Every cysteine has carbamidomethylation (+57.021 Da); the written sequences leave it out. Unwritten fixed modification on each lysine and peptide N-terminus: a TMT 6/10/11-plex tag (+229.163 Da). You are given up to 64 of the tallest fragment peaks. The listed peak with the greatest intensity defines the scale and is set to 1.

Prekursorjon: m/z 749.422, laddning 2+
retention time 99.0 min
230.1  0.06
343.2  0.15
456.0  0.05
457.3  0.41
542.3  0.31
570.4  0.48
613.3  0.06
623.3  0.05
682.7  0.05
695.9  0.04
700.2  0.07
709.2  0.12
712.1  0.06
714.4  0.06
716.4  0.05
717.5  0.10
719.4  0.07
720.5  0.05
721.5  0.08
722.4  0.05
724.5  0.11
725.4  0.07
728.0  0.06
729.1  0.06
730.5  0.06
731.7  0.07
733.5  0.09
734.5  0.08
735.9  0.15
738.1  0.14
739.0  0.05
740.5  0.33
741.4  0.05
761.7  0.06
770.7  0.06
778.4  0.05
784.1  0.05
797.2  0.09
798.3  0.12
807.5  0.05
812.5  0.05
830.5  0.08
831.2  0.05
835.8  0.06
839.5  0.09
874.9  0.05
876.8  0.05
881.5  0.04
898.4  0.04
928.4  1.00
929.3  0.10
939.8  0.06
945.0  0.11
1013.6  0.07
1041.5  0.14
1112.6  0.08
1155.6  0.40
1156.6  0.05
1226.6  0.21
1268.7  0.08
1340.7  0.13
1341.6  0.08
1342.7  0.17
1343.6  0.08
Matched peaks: {"y5": 613.3, "y8 +PMS": 928.4, "y9 +I": 1041.5, "y10 +N": 1155.6, "b1 +L": 343.2, "b2 +N": 457.3, "b3 +I": 570.4, "b5 +PM": 798.3, "b7 +SQ": 1013.6, "b8 +V": 1112.6, "b9 +N": 1226.6, "a3": 542.3, "prec-H2O++": 740.5, "y8 13C": 929.3, "y10 13C": 1156.6}
Ranked matches: {"LNIPMSQVNPR": "99%"}
PTMs: only the fixed ones
Elemental formula: C62[13C]4H113N18[15N]O18S
Matched intensity: 52%
Backbone bonds with an ion: 8 of 10
From protein: Sodium/potassium-transporting ATPase subunit alpha-2 (ATP1A2, P50993)
Residues the ladder does not order: P4-M5, P10-R11

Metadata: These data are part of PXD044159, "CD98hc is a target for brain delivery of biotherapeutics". The sample is from Homo sapiens. Peptides were generated by digestion with trypsin. The spectra come from Orbitrap Fusion, and fragmentation was by CID. Fragment tolerance: 0.5 m/z.